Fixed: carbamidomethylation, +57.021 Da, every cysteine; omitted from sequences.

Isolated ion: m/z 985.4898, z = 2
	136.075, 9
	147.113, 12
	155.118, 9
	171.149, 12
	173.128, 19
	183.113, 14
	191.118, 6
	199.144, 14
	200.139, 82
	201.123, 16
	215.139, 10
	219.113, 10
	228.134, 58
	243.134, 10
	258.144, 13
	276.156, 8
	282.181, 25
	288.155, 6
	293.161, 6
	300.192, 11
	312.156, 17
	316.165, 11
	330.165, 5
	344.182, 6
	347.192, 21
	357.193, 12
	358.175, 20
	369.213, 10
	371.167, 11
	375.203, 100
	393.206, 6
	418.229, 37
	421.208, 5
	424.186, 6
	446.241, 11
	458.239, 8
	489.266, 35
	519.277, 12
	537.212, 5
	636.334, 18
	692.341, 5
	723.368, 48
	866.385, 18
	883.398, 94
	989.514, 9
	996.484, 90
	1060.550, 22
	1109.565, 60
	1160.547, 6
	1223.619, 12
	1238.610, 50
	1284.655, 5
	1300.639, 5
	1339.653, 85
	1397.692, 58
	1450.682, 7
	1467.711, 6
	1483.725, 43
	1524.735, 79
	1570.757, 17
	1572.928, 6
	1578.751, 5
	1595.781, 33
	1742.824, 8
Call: NLFAGQTELLCSFAAAEK
Match confidence: near certain, 99%
Lower-ranked matches: none found
Modifications: only the fixed ones | Monoisotopic mass: 1968.9615 Da | Explained intensity: 70% | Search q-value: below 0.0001
Fragment matches: y1 147.113, y2 276.156, y3 347.192, y4 418.229, y5 489.266, y6 636.334, y7 723.368, y8 883.398, y9 996.484, y10 1109.565, y11 1238.610, y12 1339.653, y13 1467.711, y14 1524.735, y15 1595.781, b2 228.134, b3 375.203, b4 446.241, y2-18 258.144, y3-17 330.165, y13-17 1450.682, y15-17 1578.751, b3-18 357.193, b3-17 358.175, a2 200.139, internal FA-28 191.118, internal EL-28 215.139, internal FA 219.113, internal EL 243.134, internal TEL 344.182

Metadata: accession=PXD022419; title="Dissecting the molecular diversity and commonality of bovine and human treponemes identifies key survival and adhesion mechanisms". Conditions of this sample: organism: Treponema phagedenis; material: cell pellet. Enzymatic digestion was performed using trypsin. Note that the instrument was Q Exactive.